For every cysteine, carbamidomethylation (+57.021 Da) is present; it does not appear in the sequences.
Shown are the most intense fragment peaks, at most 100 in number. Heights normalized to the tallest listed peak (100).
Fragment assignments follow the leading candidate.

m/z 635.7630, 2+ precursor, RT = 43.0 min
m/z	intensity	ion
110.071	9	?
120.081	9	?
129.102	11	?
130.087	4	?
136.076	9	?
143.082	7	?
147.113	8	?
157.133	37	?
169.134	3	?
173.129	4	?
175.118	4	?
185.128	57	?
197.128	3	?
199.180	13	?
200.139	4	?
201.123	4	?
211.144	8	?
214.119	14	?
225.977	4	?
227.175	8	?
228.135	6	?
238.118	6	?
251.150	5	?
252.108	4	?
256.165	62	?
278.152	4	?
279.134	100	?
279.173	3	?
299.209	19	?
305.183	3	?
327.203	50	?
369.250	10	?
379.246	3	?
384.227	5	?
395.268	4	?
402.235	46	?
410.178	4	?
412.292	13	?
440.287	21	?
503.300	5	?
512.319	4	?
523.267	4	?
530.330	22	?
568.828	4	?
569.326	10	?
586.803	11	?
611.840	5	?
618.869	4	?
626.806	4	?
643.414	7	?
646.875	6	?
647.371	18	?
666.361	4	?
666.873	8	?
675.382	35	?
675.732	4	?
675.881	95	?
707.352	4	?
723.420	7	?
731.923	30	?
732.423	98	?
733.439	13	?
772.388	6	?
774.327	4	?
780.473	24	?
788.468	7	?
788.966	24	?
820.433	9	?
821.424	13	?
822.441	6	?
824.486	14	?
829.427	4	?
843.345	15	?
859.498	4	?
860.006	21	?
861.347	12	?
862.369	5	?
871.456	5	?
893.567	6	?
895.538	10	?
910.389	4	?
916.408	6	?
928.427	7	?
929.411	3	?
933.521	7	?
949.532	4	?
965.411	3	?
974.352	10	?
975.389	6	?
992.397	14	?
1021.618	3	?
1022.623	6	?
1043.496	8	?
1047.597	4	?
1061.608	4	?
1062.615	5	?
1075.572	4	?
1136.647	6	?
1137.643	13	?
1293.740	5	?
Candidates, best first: unassigned

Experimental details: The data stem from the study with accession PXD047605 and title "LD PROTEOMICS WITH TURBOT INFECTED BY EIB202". Species sampled: Scophthalmus maximus. Experimental condition: material: liver lipid droplets; time: 48 hours post-injection; treatment: PBS injection (control). Protease used: trypsin. Tandem mass spectra were obtained on Q Exactive HF by means of HCD fragmentation.